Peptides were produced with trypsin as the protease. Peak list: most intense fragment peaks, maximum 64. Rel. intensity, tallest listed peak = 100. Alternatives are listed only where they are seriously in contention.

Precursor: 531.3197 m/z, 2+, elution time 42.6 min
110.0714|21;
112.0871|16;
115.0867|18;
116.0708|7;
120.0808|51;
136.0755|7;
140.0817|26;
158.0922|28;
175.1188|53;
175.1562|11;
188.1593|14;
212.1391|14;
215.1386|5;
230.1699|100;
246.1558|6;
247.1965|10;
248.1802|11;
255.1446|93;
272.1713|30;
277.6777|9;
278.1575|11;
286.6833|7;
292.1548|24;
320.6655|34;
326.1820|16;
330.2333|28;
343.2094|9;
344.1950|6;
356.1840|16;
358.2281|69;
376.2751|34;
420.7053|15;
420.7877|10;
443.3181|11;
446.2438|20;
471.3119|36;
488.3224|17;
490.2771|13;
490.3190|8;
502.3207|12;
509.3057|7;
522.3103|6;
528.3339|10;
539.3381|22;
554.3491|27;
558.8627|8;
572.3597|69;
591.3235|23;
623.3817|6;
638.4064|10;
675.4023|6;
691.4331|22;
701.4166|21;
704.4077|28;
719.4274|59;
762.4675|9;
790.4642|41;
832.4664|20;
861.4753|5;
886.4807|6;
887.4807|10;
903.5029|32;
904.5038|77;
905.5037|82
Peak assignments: 112.0871 Imm-R-NH3, 120.0808 Imm-F, 158.0922 y1-NH3, 175.1188 y1, 215.1386 int. IT, 230.1699 intact tag, 255.1446 y2-NH3, 272.1713 y2, 326.1820 y3-NH3, 330.2333 a1, 343.2094 y3, 344.1950 y6-NH3++, 358.2281 b1, 443.3181 a2, 471.3119 b2, 490.2771 y4, 522.3103 prec-H2O++, 554.3491 b3-H2O, 572.3597 b3, 591.3235 y5, 691.4331 a4, 701.4166 b4-H2O, 704.4077 y6, 719.4274 b4, 762.4675 a5, 790.4642 b5
Assignment: (+229.16)-QITFAPR
Estimated confidence: 99%
Close rivals: -
Elemental formula: C46[13C]4H81N12[15N]O12; Monoisotopic mass: 1060.6232 Da; Precursor error: +1.5 ppm; Matched intensity: 57%; Bond coverage: 6 of 6; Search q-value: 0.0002; Residues whose order the peaks leave open: none